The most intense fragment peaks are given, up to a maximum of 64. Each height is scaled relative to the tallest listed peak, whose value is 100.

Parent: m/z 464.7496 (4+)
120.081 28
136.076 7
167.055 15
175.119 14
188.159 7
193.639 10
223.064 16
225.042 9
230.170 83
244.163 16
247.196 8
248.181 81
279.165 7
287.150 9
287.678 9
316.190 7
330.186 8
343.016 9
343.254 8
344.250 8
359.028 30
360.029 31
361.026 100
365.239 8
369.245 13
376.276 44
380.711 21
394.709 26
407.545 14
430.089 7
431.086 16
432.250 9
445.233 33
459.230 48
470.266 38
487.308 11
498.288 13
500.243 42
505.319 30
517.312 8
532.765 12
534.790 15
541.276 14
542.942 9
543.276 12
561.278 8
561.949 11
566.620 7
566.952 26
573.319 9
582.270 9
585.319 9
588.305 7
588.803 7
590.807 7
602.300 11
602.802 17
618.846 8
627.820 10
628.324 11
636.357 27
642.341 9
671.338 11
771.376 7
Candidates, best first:
* [+229.1629]-RESGEEFRMEK[+229.1629], probability 0.99
Molecular formula: C73[13C]8H132N20[15N]2O25S | Monoisotopic mass: 1854.9664 Da | Explained intensity: 41% | Bond coverage: 10 of 10 | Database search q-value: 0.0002 | Source protein: Alpha-2-macroglobulin receptor-associated protein (LRPAP1, P30533) | Residues: 48-58 | Order not fixed by the main ion series: none
Interpreted peaks: 120.081: immonium F, 193.639: b1^2+, 230.170: tag ion, 330.186: b4^2+, 376.276: y1, 394.709: b5^2+, 407.545: b8^3+, 459.230: b6^2+, 470.266: y5^2+, 487.308: y2-H2O, 498.288: b2-NH3, 505.319: y2, 532.765: b7^2+, 534.790: y6^2+, 585.319: b3-NH3, 602.300: b8-NH3^2+, 627.820: y8^2+, 628.324: y8^2+ iso1, 636.357: y3, 642.341: b4-NH3, 671.338: y9^2+, 771.376: b5-NH3

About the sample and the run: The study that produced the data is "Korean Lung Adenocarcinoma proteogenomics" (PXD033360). Sample source (organism): Homo sapiens. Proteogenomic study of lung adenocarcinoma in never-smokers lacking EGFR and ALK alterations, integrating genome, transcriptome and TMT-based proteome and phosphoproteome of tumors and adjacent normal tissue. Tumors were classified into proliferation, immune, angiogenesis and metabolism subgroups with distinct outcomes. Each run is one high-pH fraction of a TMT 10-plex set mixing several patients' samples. Sample conditions: material: lung tissue; clinical group: never-smoker lung adenocarcinoma without EGFR or ALK alteration; extract: tryptic peptides, high-pH reversed-phase fraction, global proteome; fraction: 3. Digest: trypsin. Spectra were acquired by HCD fragmentation; the instrument was Q Exactive.